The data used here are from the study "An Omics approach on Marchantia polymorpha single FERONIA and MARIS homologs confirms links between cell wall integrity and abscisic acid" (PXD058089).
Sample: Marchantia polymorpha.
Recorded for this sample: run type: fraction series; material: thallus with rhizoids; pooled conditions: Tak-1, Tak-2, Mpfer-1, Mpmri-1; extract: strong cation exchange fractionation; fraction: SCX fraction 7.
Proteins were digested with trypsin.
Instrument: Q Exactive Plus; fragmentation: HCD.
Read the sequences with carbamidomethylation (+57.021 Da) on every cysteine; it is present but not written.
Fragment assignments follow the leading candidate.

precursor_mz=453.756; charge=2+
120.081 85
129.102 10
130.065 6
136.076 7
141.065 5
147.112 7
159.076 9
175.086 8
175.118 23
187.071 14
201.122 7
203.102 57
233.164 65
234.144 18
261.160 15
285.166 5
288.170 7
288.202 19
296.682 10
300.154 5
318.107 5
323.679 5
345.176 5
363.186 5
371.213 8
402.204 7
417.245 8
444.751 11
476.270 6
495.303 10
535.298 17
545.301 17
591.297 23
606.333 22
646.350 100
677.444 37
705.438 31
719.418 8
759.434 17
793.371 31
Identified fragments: y1 at 175.118; y2 at 288.202; y3 at 417.245; y4 at 545.301; y5 at 646.350; y5++ at 323.679; y6 at 759.434; b2 at 261.160; y6-H2O++ at 371.213; a2 at 233.164; parent-H2O++ at 444.751; F immonium at 120.081
Peptide matches:
1. FLTQELR	0.99
Modified residues: none
Elemental formula: C41H67N11O12
Calculated monoisotopic mass: 905.4971 Da
Share of listed intensity explained: 49%
Bonds covered: 6 of 6
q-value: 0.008
Precursor neutral mass: 905.497 Da